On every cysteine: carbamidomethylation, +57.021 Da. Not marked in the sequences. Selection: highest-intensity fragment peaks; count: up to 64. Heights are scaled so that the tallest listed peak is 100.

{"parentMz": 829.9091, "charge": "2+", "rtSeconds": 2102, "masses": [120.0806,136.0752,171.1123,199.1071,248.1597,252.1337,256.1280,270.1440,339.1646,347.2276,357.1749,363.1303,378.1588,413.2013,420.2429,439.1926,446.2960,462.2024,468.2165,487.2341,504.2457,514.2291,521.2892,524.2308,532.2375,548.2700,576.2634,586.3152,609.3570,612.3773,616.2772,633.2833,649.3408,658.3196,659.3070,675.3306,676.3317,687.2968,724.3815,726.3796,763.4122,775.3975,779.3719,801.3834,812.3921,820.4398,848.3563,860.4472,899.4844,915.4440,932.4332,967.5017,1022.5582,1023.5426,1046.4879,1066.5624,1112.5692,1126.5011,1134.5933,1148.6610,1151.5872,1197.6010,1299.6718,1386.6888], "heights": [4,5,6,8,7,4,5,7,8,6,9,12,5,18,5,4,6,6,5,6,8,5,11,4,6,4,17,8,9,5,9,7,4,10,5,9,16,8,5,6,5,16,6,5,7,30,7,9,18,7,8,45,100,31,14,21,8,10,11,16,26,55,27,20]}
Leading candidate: TNM[Oxidation]VMVFGEITTTAK, 0.99
Mods: oxidation on M3
Theoretical neutral mass: 1657.8055 Da
Error: -1.1 ppm
Bond coverage: 9 of 14
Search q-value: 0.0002
Precursor neutral mass: 1657.804 Da
Explained peaks: imm(F) = 120.0806 | b3 = 363.1303 | y4 = 420.2429 | b4 = 462.2024 | y5 = 521.2892 | y7 = 763.4122 | y14++ = 779.3719 | y8 = 820.4398 | y9 = 967.5017 | y10 = 1066.5624 | y11 = 1197.6010

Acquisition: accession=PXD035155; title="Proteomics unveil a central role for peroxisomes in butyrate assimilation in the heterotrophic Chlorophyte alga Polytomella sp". The analysed material came from Polytomella sp. SAG 198.80. Recorded for this sample: strain: SAG 198.80; material: cells; medium: HBP medium with butyrate (1 gC/L); time: exponential growth phase. Proteolytic enzyme: trypsin. Recorded on Q Exactive HF.